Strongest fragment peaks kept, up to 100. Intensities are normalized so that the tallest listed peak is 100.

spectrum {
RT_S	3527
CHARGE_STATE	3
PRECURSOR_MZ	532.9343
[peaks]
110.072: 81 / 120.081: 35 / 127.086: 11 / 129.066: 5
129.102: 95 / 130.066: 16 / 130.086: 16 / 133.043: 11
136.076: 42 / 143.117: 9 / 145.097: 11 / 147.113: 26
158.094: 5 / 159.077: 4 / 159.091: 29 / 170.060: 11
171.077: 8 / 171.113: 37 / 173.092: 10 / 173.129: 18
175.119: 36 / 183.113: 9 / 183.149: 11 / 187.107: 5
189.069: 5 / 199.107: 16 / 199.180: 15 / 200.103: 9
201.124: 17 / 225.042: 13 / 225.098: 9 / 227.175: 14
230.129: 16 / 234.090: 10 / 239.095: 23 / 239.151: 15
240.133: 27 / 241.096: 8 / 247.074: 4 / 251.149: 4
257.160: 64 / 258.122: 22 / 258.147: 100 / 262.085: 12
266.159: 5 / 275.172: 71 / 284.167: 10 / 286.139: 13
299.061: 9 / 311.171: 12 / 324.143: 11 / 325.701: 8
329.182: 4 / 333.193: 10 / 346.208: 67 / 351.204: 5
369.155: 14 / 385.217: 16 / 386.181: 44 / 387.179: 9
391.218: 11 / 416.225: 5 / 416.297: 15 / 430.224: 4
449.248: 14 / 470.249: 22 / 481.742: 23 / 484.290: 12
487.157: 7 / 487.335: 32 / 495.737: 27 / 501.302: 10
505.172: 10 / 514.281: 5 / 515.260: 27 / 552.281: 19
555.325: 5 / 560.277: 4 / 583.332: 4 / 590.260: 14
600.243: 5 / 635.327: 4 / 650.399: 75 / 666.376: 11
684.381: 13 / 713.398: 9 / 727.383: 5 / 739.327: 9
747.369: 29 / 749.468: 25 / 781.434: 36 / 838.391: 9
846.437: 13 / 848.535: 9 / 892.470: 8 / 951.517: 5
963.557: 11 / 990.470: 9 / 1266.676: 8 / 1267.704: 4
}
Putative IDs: {"C[+57.0215]TADGIPTPTIHWK": "very high"}
Modifications: carbamidomethylation on C1; Molecular formula: C71H109N19O21S; Bonds covered: 8 of 13; Protein match: protein-tyrosine-phosphatase (DPMN_144860, A0A9D4IWY6); Location: 480-493; Measured neutral mass: 1595.781 Da; Order taken from the database: C1-T2, A3-G5, I6-T8
Marked peaks: 110.072: immonium H, 129.102: y1-H2O+, 130.086: y1-NH3+, 133.043: a1+, 147.113: y1+, 159.091: immonium W, 234.090: a2+, 262.085: b2+, 333.193: y2+, 391.218: y6++, 470.249: y3+, 487.157: b5-H2O+, 505.172: b5+, 583.332: y4+, 600.243: b6-H2O+, 666.376: y5-H2O+, 684.381: y5+, 781.434: y6+

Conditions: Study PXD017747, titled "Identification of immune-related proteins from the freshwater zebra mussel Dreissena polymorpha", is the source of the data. Organism(s): Dreissena polymorpha. The protein sample was treated with trypsin for digestion. The instrument used was Q Exactive HF.